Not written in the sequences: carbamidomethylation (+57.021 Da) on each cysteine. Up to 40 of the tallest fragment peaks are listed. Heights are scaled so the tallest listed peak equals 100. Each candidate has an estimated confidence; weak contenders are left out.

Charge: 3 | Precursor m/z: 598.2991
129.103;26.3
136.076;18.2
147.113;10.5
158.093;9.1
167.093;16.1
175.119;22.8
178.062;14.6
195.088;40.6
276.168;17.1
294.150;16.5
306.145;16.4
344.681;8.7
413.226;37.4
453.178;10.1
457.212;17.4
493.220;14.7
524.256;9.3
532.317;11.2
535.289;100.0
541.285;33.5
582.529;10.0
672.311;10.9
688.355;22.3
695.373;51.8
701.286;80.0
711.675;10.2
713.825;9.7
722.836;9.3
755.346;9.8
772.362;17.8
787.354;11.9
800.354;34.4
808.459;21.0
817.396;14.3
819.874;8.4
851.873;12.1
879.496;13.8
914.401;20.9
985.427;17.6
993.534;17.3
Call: RDEEGGGVNALYEQKK
Probability correct: 90%
Formula: C75H121N23O28 | Share of listed intensity explained: 43% | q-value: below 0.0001 | Source protein: Uncharacterized protein (Esi_0006_0221, D8LQP1) | Organism: Ectocarpus siliculosus | Order not shown by the fragments: R1-G7, Y12-K15
Identified fragments:
147.113,y1
695.373,y5
808.459,y6
879.496,y7
993.534,y8
701.286,b7
800.354,b8
914.401,b9
985.427,b10
493.220,b10(2+)
129.103,y1-H2O
688.355,y13-NH3(2+)
772.362,a8
136.076,Y immonium

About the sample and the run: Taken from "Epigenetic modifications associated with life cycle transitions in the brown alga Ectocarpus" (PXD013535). Sample organism: Ectocarpus siliculosus. Sample conditions: strain: Ec32; material: histones from isolated nuclei; extract: acid-extracted histones, SDS-PAGE gel band, protease digest. The digest was prepared with trypsin. The peptide ions were fragmented by HCD; the mass spectrometer was Q Exactive HF-X.